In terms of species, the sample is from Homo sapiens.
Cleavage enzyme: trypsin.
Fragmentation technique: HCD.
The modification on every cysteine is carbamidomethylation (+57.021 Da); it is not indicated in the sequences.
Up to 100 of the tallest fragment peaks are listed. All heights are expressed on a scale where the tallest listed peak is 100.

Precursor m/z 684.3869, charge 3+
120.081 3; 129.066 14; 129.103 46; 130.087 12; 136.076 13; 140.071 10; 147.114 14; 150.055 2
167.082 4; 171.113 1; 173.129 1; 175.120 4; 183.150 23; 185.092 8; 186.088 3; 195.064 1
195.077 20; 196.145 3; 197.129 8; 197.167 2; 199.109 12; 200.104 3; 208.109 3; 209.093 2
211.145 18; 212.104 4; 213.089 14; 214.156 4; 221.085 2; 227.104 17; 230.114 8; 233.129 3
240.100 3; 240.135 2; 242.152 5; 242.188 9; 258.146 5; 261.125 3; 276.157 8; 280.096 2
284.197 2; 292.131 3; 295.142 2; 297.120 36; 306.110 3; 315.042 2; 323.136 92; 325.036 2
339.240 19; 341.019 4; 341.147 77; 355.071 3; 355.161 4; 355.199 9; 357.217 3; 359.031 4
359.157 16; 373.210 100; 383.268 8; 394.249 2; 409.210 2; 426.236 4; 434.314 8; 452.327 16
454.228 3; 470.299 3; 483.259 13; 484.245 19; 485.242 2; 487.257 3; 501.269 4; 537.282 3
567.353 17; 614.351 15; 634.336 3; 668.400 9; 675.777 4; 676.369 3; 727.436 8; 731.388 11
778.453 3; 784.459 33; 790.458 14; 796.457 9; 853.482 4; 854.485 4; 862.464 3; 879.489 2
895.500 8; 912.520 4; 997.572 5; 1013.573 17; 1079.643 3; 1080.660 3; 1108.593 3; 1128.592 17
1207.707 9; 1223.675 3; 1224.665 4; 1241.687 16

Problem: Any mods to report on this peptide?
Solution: Negative.

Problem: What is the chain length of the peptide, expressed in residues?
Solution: Length: 18 residues.

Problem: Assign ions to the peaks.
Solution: [(147.114, "y1 +K"), (276.157, "y2 +E"), (373.210, "y3 +P"), (501.269, "y4 +Q"), (614.351, "y5 +L"), (727.436, "y6 +L"), (784.459, "y7 +G"), (912.520, "y8 +Q"), (1013.573, "y9 +T"), (1128.592, "y10 +D"), (1241.687, "y11 +L"), (790.458, "y14²⁺ +PLK"), (359.157, "b3 +ETQ"), (129.103, "y1-H2O"), (130.087, "y1-NH3"), (258.146, "y2-H2O"), (355.199, "y3-H2O"), (483.259, "y4-H2O"), (484.245, "y4-NH3"), (895.500, "y8-NH3"), (1223.675, "y11-H2O"), (1224.665, "y11-NH3"), (213.089, "b2-H2O"), (341.147, "b3-H2O"), (454.228, "b4-H2O"), (879.489, "b16-H2O²⁺"), (171.113, "internal-GL"), (183.150, "internal-IP-CO"), (186.088, "internal-QG"), (199.109, "internal-PE-CO"), (209.093, "internal-PE-H2O"), (211.145, "internal-IP"), (212.104, "internal-TQ-H2O"), (214.156, "internal-QI-CO"), (227.104, "internal-PE"), (230.114, "internal-TQ"), (242.152, "internal-QI"), (242.188, "internal-LK"), (284.197, "internal-GLL"), (339.240, "internal-PLK"), (355.161, "internal-QPE"), (357.217, "internal-KLD"), (452.327, "internal-IPLK"), (470.299, "internal-LKLD"), (567.353, "internal-PLKLD"), (668.400, "internal-PLKLDT")]

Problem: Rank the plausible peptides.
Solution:
  ETQIPLKLDTQGLLQPEK 0.99

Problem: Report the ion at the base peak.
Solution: It is y3 at m/z 373.210: the last 3 residues (PEK), charge 1+.